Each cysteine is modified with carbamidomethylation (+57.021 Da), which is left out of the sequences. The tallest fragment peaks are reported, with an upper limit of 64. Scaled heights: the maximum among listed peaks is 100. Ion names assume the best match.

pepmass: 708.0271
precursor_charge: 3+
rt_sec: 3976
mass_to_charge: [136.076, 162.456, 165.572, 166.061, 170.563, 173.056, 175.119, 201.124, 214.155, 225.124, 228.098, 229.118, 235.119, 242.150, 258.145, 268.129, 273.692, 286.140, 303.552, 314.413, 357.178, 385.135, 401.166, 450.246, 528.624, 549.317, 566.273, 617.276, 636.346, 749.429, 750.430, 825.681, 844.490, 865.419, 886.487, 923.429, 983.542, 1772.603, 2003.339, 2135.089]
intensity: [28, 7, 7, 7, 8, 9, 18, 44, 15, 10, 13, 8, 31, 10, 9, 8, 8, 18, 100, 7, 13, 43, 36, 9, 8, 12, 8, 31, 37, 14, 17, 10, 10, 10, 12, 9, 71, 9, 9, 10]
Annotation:
173.056  b2
175.119  y1
258.145  a3
268.129  b3-H2O
286.140  b3
357.178  internal-DIQ
385.135  internal-PGDD
401.166  b4
450.246  y3
549.317  y4
636.346  y5
749.429  y6
886.487  y7
983.542  y8
Sequence: DGLDIQLPGDDPHISVQFR
Confidence: very high
PTMs: none | Molecular formula: C93H144N26O31 | Calculated mass: 2121.0491 Da | Mass error: +4.9 ppm | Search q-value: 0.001 | Observed mass: 2121.059 Da | Order not shown by the fragments: D1-G2, I5-D11, Q17-F18

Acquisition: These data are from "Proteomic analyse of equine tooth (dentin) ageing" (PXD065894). The sample is from Equus caballus. Sample conditions: material: dentin. Enzyme: trypsin. Source instrument: Q Exactive HF.